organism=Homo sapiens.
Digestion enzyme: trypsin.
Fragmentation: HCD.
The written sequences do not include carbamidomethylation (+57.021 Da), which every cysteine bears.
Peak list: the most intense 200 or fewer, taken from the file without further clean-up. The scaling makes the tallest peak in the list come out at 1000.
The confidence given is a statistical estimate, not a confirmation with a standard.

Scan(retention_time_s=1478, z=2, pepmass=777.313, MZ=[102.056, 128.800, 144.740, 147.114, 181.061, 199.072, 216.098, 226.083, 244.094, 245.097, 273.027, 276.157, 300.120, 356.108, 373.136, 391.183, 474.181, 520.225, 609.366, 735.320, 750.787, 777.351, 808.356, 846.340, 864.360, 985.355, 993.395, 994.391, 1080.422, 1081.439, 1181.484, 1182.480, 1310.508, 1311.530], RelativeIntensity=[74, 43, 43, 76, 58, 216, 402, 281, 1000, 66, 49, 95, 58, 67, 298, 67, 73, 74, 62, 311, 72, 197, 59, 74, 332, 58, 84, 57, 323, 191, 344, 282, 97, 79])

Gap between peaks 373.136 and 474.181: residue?
The separation is 101.045, consistent with threonine (T) at residue mass 101.048.

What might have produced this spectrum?
#1 NEETSEESQEDEK | 99%

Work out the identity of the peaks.
imm E (102.056), y1 (147.114), a2 (216.098), b2-H2O (226.083), b2 (244.094), b2+i (245.097), y2 (276.157), b3-NH3 (356.108), b3 (373.136), y3 (391.183), b4 (474.181), y4 (520.225), y6 (735.320), y7-H2O (846.340), y7 (864.360), y8 (993.395), y8+i (994.391), y9 (1080.422), y10 (1181.484), y10+i (1182.480), y11 (1310.508)

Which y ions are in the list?
y1, y2, y3, y4, y6, y7, y8, y9, y10 and y11.

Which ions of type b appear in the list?
b2, b3 and b4.

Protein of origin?
Intron Large complex component GCFC2 (GCFC2, P16383), residues 210 to 222.

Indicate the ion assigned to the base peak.
m/z 244.094 is due to b2, that is, the first 2 residues (NE), charge 1+.